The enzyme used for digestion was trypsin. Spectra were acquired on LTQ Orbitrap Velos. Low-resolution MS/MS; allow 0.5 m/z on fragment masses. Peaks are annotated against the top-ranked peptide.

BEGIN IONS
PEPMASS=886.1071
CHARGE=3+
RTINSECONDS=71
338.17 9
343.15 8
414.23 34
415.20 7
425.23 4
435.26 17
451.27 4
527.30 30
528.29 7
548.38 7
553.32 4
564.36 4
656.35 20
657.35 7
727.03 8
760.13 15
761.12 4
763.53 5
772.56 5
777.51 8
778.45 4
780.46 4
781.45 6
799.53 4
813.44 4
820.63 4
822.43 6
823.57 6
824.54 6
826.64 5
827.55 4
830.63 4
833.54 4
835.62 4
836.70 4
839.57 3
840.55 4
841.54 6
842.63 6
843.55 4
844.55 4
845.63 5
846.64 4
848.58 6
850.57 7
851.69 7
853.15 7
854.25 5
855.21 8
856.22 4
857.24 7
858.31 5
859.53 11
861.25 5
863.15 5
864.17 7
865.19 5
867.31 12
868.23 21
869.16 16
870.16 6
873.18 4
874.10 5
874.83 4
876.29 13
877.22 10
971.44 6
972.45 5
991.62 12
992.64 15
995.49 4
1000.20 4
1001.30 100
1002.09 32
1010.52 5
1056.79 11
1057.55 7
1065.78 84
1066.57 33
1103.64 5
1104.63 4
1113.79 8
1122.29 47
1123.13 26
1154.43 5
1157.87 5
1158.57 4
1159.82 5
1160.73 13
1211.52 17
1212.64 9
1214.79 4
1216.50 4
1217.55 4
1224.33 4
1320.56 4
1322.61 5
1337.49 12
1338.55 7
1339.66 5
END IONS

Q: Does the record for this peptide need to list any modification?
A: Yep: acetylation on the N-terminus.

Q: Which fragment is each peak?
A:
m/z 338.17: y2 +YR
m/z 451.27: y3 +I
m/z 564.36: y4 +L
m/z 780.46: y6 +SE
m/z 1322.61: y11
m/z 760.13: y13++ +PV
m/z 859.53: y15++ +AQ
m/z 1001.30: y18++ +PAD
m/z 1065.78: y19++ +E
m/z 1122.29: y20++ +I
m/z 343.15: b3 +[Acetyl]-SVN
m/z 414.23: b4 +A
m/z 527.30: b5 +I
m/z 656.35: b6 +E
m/z 1010.52: b10
m/z 1217.55: b12-H2O
m/z 415.20: b4 13C
m/z 528.29: b5 13C
m/z 657.35: b6 13C

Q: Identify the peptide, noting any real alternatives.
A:
- [Acetyl]-SVNAIEPADAQPVAQTQNSELIYR - firm, 99%

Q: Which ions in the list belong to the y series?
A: y2, y3, y4, y6, y11, y13, y15, y18, y19 and y20.

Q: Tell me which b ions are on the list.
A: b3, b4, b5, b6 and b10.